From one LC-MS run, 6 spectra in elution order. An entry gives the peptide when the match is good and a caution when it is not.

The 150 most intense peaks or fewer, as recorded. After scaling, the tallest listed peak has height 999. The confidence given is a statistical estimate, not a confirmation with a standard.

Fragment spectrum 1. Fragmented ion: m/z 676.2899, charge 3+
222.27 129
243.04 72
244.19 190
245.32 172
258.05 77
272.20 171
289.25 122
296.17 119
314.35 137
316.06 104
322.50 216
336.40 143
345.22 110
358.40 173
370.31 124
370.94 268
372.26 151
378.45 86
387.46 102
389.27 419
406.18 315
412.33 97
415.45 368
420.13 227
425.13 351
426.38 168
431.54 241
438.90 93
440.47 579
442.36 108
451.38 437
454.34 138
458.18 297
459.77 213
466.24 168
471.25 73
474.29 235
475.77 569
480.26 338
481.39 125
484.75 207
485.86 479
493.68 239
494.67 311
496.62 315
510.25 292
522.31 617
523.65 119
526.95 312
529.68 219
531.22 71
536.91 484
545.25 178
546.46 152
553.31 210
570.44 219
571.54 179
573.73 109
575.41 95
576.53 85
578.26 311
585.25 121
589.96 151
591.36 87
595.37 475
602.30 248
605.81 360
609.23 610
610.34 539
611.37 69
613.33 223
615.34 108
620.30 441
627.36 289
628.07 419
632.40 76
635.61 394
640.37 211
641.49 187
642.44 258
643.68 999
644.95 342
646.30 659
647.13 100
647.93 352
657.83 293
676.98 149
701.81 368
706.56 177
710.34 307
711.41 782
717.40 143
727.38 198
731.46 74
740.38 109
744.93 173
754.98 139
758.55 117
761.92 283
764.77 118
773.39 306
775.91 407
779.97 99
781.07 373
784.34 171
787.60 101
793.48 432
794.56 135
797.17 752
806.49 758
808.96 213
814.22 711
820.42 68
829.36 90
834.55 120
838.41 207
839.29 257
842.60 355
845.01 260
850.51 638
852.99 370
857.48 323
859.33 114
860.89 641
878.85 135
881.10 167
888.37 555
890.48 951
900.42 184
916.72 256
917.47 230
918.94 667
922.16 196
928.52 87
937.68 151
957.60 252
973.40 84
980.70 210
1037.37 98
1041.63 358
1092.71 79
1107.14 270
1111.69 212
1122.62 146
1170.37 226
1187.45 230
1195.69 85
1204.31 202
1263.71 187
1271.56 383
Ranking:
- IASEM[Dioxidation]AHDAVEMTSAEM[Oxidation]R, long shot, 20%
- IASEMAHDAVEM[Dioxidation]TSAEM[Oxidation]R, long shot, 15%
- none of these, likely, 65%
The peaks do not settle the modification site.
Matched peaks for the leading candidate:
| m/z | ion |
|---|---|
| 244.19 | a3 |
| 272.20 | b3 |
| 451.38 | y3 |
| 522.31 | y4 |
| 609.23 | y5 |
| 710.34 | y6 |
| 814.22 | y14(2+) |
| 922.16 | y16(2+) |
| 957.60 | y17(2+) |

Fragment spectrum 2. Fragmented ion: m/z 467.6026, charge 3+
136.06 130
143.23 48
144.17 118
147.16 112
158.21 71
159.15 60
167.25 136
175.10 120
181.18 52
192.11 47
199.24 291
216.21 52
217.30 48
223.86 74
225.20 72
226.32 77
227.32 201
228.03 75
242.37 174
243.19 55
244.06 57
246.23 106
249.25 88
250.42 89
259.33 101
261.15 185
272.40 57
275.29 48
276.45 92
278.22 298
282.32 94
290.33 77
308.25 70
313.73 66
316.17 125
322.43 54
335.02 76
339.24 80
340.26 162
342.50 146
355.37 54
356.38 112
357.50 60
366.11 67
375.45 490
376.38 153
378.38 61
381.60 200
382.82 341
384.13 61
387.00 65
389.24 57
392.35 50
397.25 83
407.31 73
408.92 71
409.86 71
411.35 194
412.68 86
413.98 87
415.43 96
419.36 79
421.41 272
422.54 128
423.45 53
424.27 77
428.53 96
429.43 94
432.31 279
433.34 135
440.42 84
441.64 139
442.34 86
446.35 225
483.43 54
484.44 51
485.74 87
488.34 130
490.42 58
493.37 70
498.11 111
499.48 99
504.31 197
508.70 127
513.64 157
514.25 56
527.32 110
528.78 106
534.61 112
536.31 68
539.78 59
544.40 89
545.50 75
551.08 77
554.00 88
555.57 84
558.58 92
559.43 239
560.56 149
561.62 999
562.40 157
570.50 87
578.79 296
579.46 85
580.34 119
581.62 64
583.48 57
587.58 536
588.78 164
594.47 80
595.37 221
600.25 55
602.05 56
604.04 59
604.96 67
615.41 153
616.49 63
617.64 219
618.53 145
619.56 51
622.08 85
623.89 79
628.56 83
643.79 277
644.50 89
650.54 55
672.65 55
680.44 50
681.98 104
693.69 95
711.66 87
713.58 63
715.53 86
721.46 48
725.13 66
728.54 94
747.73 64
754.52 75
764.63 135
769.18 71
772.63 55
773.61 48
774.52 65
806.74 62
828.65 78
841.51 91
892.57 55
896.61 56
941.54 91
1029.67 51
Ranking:
- LLKQDDQLAVTR via the M+1 peak, near certain, 99%
Share of listed intensity explained: 19%
Backbone bonds with an ion: 9 of 11
Matched peaks:
| m/z | ion |
|---|---|
| 175.10 | y1 |
| 199.24 | a2 |
| 227.32 | b2 |
| 242.37 | b4(2+) |
| 276.45 | y2 |
| 355.37 | b3 |
| 375.45 | y3 |
| 376.38 | y3 M+1 |
| 421.41 | b7(2+) |
| 446.35 | y4 |
| 483.43 | b4 |
| 513.64 | b9(2+) |
| 559.43 | y5 |
| 587.58 | y10(2+) |
| 713.58 | b6 |
| 841.51 | b7 |

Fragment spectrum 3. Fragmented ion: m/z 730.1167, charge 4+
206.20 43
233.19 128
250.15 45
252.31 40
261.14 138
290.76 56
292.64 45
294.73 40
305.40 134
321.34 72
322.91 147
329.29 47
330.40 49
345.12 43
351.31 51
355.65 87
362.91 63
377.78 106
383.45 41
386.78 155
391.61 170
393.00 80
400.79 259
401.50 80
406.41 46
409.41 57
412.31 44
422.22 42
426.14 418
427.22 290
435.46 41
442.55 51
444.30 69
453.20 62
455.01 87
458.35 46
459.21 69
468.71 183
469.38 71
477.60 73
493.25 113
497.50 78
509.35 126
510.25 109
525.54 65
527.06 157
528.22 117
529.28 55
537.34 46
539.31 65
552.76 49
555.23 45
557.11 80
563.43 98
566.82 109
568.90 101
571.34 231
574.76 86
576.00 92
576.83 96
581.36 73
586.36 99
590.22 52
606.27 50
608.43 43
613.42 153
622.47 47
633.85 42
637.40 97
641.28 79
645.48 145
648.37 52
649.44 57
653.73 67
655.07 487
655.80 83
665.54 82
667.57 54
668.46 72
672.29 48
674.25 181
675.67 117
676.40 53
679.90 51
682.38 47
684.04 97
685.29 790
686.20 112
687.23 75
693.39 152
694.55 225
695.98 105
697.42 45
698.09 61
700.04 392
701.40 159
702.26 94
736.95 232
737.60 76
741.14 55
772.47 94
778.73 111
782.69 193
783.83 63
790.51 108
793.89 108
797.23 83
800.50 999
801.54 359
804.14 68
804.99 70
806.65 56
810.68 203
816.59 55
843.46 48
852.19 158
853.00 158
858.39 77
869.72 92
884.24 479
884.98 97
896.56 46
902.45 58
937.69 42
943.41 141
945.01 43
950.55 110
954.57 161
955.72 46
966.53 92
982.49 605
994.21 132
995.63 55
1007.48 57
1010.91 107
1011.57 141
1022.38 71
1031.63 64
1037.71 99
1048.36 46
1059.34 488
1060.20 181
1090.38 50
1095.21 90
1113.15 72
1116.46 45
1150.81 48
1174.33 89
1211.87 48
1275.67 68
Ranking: unassigned

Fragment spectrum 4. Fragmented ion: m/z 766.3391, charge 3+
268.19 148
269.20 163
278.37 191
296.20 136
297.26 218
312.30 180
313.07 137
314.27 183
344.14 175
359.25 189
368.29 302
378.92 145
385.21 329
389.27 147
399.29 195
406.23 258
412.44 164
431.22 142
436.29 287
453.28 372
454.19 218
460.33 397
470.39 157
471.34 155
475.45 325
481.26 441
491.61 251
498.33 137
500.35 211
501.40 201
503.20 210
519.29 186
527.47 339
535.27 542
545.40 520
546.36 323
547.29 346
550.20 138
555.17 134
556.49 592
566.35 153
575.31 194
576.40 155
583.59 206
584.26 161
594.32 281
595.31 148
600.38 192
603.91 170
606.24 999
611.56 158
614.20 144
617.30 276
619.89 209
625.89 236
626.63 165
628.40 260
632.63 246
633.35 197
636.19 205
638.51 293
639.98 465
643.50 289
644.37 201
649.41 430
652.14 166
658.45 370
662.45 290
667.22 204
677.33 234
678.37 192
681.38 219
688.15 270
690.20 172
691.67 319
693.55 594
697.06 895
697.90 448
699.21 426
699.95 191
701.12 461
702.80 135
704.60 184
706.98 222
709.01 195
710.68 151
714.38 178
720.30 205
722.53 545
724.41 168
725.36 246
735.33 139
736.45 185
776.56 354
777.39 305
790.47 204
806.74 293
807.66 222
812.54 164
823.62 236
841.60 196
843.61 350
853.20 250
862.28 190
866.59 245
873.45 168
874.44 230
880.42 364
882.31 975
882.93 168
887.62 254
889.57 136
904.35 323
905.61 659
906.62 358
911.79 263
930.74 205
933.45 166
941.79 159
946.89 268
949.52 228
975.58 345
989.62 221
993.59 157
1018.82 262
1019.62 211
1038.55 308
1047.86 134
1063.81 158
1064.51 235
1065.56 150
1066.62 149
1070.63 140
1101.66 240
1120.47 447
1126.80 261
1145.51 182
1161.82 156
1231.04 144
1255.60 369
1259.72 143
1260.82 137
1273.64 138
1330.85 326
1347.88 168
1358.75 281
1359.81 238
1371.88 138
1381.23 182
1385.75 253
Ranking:
- GMGAW[Dioxidation]PSWTLNC[Carbamidomethyl]QNSDTLAR, toss-up, 45%
- GM[Dioxidation]GAWPSWTLNC[Carbamidomethyl]QNSDTLAR, long shot, 30%
- GMGAWPSW[Dioxidation]TLNC[Carbamidomethyl]QNSDTLAR, long shot, 10%
- none of these, long shot, 15%
The peaks do not settle the modification site.
Matched peaks for the leading candidate:
| m/z | ion |
|---|---|
| 359.25 | y3 |
| 460.33 | y4 |
| 535.27 | b5 |
| 575.31 | y5 |
| 662.45 | y6 |
| 697.06 | y12(2+) |
| 776.56 | y7 |
| 882.31 | y15(2+) |
| 904.35 | y8 |
| 905.61 | b8 |
| 906.62 | b8 M+1 |
| 1064.51 | y9 |
| 1065.56 | y9 M+1 |
| 1120.47 | y19(2+) |

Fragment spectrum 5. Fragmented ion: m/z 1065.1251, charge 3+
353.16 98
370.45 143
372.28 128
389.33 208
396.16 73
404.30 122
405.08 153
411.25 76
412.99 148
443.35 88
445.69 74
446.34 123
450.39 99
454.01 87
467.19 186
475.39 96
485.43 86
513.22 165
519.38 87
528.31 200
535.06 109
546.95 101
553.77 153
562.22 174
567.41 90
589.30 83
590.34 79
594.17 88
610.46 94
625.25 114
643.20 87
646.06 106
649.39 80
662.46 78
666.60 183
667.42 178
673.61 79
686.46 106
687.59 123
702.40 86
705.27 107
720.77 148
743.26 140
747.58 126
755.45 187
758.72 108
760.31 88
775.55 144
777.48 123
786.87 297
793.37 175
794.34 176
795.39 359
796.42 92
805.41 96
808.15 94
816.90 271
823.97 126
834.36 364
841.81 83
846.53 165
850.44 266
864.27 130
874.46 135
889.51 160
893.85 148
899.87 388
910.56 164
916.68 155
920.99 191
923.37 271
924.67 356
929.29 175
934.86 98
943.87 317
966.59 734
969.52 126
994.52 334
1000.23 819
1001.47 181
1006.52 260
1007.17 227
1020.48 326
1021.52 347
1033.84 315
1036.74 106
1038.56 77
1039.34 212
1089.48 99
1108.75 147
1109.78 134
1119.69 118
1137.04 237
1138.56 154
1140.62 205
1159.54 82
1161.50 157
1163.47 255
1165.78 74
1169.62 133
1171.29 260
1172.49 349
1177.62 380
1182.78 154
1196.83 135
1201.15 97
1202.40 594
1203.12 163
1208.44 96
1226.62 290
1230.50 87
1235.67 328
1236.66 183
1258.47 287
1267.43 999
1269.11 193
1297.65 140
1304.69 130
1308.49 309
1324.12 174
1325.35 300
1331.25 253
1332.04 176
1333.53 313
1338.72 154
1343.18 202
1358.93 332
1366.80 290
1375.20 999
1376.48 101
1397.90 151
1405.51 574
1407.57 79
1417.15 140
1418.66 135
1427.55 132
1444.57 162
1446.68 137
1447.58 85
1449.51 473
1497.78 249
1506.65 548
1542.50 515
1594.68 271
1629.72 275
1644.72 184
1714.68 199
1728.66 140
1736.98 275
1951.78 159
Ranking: unidentified

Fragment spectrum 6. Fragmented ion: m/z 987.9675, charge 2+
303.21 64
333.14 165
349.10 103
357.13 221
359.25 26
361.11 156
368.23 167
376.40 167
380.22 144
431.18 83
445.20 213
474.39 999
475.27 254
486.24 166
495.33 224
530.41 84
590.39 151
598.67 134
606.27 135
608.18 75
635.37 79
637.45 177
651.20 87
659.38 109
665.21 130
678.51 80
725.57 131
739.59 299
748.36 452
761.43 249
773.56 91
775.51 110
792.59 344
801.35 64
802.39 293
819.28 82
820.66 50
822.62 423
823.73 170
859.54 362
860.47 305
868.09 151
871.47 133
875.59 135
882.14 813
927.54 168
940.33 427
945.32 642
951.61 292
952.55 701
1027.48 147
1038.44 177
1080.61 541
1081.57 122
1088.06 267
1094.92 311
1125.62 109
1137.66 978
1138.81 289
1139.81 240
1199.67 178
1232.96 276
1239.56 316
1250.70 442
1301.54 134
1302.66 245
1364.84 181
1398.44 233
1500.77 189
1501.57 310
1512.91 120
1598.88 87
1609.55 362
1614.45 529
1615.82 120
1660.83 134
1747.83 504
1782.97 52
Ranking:
- VLYSN[Deamidated]M[Oxidation]LGEENAYLWR, very likely, 95%
Share of listed intensity explained: 32%
Backbone bonds with an ion: 10 of 15
Matched peaks:
| m/z | ion |
|---|---|
| 359.25 | b3-NH3 |
| 376.40 | b3 |
| 474.39 | y3 |
| 475.27 | y3 M+1 |
| 637.45 | y4 |
| 820.66 | b7-H2O |
| 822.62 | y6 |
| 823.73 | y6 M+1 |
| 882.14 | y14(2+) |
| 951.61 | y7 |
| 1080.61 | y8 |
| 1081.57 | y8 M+1 |
| 1125.62 | a10 |
| 1137.66 | y9 |
| 1138.81 | y9 M+1 |
| 1250.70 | y10 |
| 1512.91 | y12 |
| 1782.97 | b15-H2O |

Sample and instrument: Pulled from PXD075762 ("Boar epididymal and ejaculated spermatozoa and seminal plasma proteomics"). Source organism: Sus scrofa domesticus. The study characterises the proteomes of boar epididymal spermatozoa, ejaculated spermatozoa and seminal plasma to identify seminal plasma proteins bound to ejaculated sperm. Pooled samples from several boars were separated by SDS-PAGE into 20 gel bands each, and each band was analysed by nanoLC-MS/MS, in technical triplicate for the sperm samples. The sample: strain: Pietrain; material: epididymal spermatozoa; health: mature fertile; fraction: gel band 19; extract: SDS extraction, SDS-PAGE in-gel tryptic digest. Proteolysis was carried out with trypsin. Instrument = LTQ Orbitrap Velos; fragmentation = CID. Fragment tolerance: 0.5 m/z.